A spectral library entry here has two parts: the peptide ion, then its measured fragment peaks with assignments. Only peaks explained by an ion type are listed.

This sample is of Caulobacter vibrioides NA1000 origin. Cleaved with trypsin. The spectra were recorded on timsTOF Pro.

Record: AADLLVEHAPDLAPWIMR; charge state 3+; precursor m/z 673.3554
258.110	9	b3
419.239	8	y3
468.257	6	internal-LAPW
566.790	6	b11^2
605.314	8	y4
667.356	7	prec-H2O^3
702.373	100	y5
767.881	8	y13^2
773.410	9	y6
849.459	5	b8
886.483	11	y7
1098.568	16	y9
1647.878	12	y14
Estimated confidence: 0.99

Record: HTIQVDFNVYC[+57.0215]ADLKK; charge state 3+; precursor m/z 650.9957
367.694	10	y6^2
480.252	32	b4
503.313	11	y4
527.769	15	b9^2
574.349	23	y5
579.327	33	b5
694.353	100	b6
734.389	56	y6
897.451	96	y7
938.439	16	b8-NH3
955.461	23	b8
996.522	29	y8
1054.529	26	b9
1110.553	17	y9
1257.643	32	y10
Estimated confidence: 0.99

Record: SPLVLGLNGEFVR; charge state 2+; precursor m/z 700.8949
298.174	44	b3
369.250	50	a4
379.235	17	b4-H2O
397.244	100	b4
492.318	13	b5-H2O
607.324	12	y5
834.446	35	y7
891.467	82	y8
1004.552	96	y9
1103.619	29	y10
1400.786	39	prec
Estimated confidence: 0.99